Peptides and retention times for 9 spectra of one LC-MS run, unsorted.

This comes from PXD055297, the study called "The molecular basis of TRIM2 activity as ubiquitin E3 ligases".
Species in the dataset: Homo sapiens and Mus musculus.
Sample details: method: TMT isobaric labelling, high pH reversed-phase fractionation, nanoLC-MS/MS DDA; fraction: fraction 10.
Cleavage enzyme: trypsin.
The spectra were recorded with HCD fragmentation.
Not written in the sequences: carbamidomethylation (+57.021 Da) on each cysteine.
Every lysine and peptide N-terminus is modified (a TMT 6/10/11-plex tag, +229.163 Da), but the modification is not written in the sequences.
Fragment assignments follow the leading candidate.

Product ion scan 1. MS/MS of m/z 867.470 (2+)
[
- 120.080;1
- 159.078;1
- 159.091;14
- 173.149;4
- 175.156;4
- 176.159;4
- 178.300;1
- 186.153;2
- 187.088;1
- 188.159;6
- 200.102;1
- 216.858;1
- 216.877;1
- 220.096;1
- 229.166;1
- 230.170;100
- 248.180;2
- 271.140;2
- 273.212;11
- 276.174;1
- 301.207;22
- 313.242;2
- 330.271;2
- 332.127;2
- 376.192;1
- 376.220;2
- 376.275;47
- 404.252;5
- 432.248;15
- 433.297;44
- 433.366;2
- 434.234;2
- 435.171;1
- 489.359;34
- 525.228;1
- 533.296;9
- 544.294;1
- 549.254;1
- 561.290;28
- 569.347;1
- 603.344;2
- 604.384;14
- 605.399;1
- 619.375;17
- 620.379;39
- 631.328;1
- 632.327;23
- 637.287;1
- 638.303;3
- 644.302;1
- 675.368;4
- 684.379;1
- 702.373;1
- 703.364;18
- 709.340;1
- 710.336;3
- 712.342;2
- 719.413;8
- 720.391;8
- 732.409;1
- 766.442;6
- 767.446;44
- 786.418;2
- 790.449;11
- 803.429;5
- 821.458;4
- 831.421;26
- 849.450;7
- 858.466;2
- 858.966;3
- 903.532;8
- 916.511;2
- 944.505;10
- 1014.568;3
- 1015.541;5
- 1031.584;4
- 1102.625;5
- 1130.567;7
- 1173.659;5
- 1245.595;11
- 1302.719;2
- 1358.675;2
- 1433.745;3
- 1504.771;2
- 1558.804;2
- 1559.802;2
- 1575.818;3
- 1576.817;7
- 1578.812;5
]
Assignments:
- 376.275: y1 +K
- 489.359: y2 +L
- 604.384: y3 +D
- 719.413: y4 +D
- 790.449: y5 +A
- 903.532: y6 +L
- 1031.584: y7 +Q
- 1102.625: y8 +A
- 1173.659: y9 +A
- 1302.719: y10 +E
- 1433.745: y11 +M
- 301.207: b1 +A
- 432.248: b2 +M
- 561.290: b3 +E
- 632.327: b4 +A
- 703.364: b5 +A
- 831.421: b6 +Q
- 944.505: b7 +L
- 1015.541: b8 +A
- 1130.567: b9 +D
- 1245.595: b10 +D
- 1358.675: b11 +L
- 1014.568: y7-NH3
- 273.212: a1
- 404.252: a2
- 533.296: a3
- 675.368: a5
- 803.429: a6
- 916.511: a7
- 858.466: prec-H2O++
- 858.966: prec-NH3++
- 200.102: internal AQ
- 271.140: internal AAQ
- 332.127: internal MEA
- 230.170: tag ion
Call: AMEAAQLADDLK (prob. 0.90)
Retention time: 72.3 min

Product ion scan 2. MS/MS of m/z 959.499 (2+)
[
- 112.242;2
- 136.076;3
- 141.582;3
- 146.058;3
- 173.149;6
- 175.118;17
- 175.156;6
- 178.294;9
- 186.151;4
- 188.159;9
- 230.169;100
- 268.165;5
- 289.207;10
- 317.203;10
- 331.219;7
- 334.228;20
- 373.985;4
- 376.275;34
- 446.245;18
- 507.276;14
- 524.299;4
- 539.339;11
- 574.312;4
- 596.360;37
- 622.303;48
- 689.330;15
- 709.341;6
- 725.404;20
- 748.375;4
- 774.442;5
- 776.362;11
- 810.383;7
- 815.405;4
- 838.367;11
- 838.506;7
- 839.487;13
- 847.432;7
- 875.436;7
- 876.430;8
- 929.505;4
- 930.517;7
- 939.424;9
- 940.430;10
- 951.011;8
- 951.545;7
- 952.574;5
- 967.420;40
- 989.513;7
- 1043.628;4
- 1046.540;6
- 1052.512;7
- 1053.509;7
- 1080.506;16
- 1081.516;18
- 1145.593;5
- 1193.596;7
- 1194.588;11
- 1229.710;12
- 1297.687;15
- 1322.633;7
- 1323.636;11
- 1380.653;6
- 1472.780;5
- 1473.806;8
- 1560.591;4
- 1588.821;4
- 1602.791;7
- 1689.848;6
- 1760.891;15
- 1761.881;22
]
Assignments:
- 376.275: y1 +K
- 539.339: y2 +Y
- 596.360: y3 +G
- 725.404: y4 +E
- 317.203: b1 +S
- 507.276: b2 +W[Trp->Kynurenin]
- 622.303: b3 +D
- 709.341: b4 +S
- 967.420: b6 +EE
- 1080.506: b7 +I
- 1193.596: b8 +L
- 1322.633: b9 +E
- 289.207: a1
- 939.424: a6
- 1052.512: a7
- 136.076: immonium Y
- 230.169: tag ion
- 940.430: a6 13C
- 1053.509: a7 13C
- 1081.516: b7 13C
- 1323.636: b9 13C
Call: SW[Trp->Kynurenin]DSEEILEGYK (prob. 0.90)
Retention time: 70.7 min

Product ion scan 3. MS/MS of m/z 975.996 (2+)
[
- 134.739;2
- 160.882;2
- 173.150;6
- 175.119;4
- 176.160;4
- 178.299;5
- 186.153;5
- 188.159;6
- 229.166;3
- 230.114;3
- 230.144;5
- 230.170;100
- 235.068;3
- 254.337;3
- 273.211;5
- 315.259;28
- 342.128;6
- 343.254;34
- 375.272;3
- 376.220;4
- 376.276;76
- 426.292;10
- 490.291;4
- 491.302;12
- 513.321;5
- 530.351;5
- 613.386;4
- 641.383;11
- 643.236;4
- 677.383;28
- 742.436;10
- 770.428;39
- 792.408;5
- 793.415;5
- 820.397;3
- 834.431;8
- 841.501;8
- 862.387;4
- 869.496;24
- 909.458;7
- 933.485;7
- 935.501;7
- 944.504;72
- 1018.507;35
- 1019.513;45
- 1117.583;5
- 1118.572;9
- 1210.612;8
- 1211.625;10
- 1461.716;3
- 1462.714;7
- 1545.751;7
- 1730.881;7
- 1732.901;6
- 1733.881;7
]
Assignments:
- 376.276: y1 +K
- 491.302: y2 +D
- 677.383: y3 +W
- 792.408: y4 +D
- 1018.507: y6 +PE
- 1117.583: y7 +V
- 1461.716: y10 +SQE
- 343.254: b1 +L
- 490.291: b2 +M[Oxidation]
- 834.431: b5 +SQE
- 933.485: b6 +V
- 426.292: b2-CH4SO
- 513.321: b3-CH4SO
- 641.383: b4-CH4SO
- 770.428: b5-CH4SO
- 869.496: b6-CH4SO
- 1210.612: b9-CH4SO
- 315.259: a1
- 342.128: internal PED
- 643.236: internal PEDWD
- 230.170: tag ion
- 1019.513: y6 13C
- 1211.625: b9-CH4SO 13C
Call: LM[Oxidation]SQEVPEDWDK (prob. 0.99)
Retention time: 58.9 min

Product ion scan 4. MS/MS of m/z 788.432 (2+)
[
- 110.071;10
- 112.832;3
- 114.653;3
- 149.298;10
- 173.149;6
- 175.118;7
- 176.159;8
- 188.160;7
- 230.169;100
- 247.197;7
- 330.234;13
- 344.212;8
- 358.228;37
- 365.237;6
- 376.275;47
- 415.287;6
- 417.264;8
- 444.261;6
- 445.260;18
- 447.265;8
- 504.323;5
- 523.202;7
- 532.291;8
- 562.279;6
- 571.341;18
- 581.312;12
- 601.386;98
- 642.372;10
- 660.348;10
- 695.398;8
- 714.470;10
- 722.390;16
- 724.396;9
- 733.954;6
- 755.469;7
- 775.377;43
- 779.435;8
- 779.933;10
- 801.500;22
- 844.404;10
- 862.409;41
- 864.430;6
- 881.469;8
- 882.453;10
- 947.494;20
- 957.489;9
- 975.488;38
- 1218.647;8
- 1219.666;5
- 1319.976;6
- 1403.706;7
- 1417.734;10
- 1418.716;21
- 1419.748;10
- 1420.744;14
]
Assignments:
- 376.275: y1 +K
- 601.386: y3 +PQ
- 714.470: y4 +L
- 801.500: y5 +S
- 1218.647: y9
- 358.228: b1 +Q
- 445.260: b2 +S
- 532.291: b3 +S
- 660.348: b4 +Q
- 775.377: b5 +D
- 862.409: b6 +S
- 975.488: b7 +L
- 844.404: b6-H2O
- 957.489: b7-H2O
- 330.234: a1
- 417.264: a2
- 947.494: a7
- 779.435: prec-H2O++
- 779.933: prec-NH3++
- 230.169: tag ion
Call: QSSQDSLPQK (prob. 0.90)
Retention time: 29.7 min

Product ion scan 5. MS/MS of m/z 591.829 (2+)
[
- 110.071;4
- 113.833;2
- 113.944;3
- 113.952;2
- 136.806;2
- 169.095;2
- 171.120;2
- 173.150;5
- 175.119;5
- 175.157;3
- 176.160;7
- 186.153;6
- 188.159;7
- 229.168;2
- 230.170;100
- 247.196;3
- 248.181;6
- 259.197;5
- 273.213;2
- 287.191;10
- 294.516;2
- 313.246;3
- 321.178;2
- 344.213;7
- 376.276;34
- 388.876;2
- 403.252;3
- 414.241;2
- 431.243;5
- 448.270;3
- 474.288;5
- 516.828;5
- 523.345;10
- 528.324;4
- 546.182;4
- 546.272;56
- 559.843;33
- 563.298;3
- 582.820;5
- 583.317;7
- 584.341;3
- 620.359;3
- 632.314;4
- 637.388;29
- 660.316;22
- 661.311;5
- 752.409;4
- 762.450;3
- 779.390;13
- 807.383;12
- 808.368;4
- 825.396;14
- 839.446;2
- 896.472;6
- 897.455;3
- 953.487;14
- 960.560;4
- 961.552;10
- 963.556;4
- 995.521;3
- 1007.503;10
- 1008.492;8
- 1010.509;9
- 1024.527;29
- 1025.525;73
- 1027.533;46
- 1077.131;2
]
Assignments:
- 376.276: y1 +K
- 523.345: y2 +F
- 637.388: y3 +N
- 752.409: y4 +D
- 839.446: y5 +S
- 896.472: y6 +G
- 287.191: b1 +G
- 344.213: b2 +G
- 431.243: b3 +S
- 546.272: b4 +D
- 660.316: b5 +N
- 807.383: b6 +F
- 620.359: y3-NH3
- 259.197: a1
- 403.252: a3
- 779.390: a6
- 582.820: prec-H2O++
- 583.317: prec-NH3++
- 230.170: tag ion
Call: GGSDNFK (prob. 0.99)
Retention time: 26.9 min

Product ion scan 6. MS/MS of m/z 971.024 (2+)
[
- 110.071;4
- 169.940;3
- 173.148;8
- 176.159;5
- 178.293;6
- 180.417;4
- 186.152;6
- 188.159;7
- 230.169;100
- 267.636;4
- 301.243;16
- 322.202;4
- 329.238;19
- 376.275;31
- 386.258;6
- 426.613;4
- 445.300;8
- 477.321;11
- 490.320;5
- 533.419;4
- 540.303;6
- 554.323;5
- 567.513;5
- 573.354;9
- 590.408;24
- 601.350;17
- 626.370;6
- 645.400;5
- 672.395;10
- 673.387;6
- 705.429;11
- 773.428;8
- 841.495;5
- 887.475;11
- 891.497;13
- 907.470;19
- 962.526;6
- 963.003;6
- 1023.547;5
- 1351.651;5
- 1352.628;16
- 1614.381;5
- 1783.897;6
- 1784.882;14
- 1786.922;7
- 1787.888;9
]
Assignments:
- 376.275: y1 +K
- 477.321: y2 +T
- 590.408: y3 +L
- 705.429: y4 +D
- 891.497: y6 +GE
- 329.238: b1 +V
- 386.258: b2 +G
- 601.350: b4 +SQ
- 672.395: b5 +A
- 773.428: b6 +T
- 887.475: b7 +N
- 301.243: a1
- 445.300: a3
- 573.354: a4
- 230.169: tag ion
Call: VGSQATNYGEDLTK (prob. 0.99)
Retention time: 50.5 min

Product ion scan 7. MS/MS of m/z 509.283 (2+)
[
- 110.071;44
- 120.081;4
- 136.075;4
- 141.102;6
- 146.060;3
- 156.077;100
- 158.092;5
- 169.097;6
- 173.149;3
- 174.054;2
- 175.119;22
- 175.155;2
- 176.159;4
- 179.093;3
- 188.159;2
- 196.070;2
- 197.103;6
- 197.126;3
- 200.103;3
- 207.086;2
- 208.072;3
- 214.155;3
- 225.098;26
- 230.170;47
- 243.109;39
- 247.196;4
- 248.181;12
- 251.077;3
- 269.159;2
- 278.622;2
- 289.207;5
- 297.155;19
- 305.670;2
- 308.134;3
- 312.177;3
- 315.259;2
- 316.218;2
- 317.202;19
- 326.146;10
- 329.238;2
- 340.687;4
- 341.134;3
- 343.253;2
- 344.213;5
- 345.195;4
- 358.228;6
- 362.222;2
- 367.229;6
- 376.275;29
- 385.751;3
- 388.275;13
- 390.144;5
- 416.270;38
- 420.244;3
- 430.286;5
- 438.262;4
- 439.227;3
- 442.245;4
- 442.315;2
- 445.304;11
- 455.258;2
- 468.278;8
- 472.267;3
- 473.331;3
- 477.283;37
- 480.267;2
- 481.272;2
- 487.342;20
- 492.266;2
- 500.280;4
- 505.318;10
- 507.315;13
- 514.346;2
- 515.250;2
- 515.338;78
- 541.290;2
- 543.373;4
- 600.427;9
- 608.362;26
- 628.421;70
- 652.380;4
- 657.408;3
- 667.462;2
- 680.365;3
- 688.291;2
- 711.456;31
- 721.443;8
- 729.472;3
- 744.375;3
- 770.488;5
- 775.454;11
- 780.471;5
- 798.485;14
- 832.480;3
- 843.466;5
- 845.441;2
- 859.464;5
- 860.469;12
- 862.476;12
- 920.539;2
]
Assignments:
- 156.077: y1 +H
- 243.109: y2 +S
- 390.144: y3 +M[Oxidation]
- 317.202: b1 +S
- 416.270: b2 +V
- 515.338: b3 +V
- 628.421: b4 +L
- 775.454: b5 +M[Oxidation]
- 225.098: y2-H2O
- 326.146: y3-CH4SO
- 439.227: y4-CH4SO
- 711.456: b5-CH4SO
- 289.207: a1
- 388.275: a2
- 487.342: a3
- 600.427: a4
- 477.283: prec-CH4SO++
- 500.280: prec-H2O++
- 110.071: immonium H
- 230.170: tag ion
Call: SVVLM[Oxidation]SH (prob. 0.98)
Retention time: 29.5 min

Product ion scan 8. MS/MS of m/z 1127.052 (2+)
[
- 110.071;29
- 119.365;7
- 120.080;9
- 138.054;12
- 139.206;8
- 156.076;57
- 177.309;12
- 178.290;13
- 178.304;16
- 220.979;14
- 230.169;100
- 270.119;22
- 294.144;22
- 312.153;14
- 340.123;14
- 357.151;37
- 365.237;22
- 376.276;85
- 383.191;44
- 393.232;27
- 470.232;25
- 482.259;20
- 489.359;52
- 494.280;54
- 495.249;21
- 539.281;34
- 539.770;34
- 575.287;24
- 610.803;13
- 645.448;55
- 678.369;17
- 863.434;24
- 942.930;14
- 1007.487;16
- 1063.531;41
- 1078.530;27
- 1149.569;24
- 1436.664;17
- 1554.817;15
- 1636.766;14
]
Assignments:
- 156.076: y1 +H
- 270.119: y2 +N
- 357.151: y3 +S
- 470.232: y4 +I
- 393.232: b1 +Y
- 494.280: b2 +T
- 678.369: b4 +PS
- 863.434: b6 +GQ
- 1007.487: b8 +SG
- 1078.530: b9 +A
- 1149.569: b10 +A
- 1436.664: b13 +ASE
- 340.123: y3-NH3
- 365.237: a1
- 110.071: immonium H
- 120.080: immonium F
- 230.169: tag ion
Call: YTPSGQSGAAASESLFISNH (prob. 0.99)
Retention time: 60.6 min

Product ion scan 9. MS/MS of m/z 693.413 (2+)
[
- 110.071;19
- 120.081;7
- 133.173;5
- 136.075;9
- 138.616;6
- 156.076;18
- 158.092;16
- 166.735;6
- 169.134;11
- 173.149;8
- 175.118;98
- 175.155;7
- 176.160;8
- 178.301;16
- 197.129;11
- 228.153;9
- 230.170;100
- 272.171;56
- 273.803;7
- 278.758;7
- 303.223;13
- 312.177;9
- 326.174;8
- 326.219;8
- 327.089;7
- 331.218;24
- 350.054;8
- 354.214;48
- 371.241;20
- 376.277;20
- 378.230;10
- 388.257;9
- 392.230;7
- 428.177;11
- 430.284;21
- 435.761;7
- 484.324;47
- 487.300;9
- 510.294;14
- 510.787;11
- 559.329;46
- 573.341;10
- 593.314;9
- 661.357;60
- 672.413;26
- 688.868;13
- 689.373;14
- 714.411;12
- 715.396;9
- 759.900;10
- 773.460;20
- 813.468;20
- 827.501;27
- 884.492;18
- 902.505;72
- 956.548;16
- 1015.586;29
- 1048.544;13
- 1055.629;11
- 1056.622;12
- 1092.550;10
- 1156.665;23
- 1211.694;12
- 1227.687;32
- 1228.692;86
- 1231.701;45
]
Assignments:
- 175.118: y1 +R
- 371.241: y3 +PV
- 484.324: y4 +L
- 714.411: y6 +TE
- 827.501: y7 +I
- 956.548: y8 +E
- 331.218: b1 +T
- 430.284: b2 +V
- 559.329: b3 +E
- 672.413: b4 +I
- 773.460: b5 +T
- 902.505: b6 +E
- 1015.586: b7 +L
- 1211.694: b9 +PV
- 158.092: y1-NH3
- 354.214: y3-NH3
- 884.492: b6-H2O
- 303.223: a1
- 169.134: internal PV-CO
- 197.129: internal PV
- 230.170: tag ion
Call: TVEITELPVR (prob. 0.99)
Retention time: 63.1 min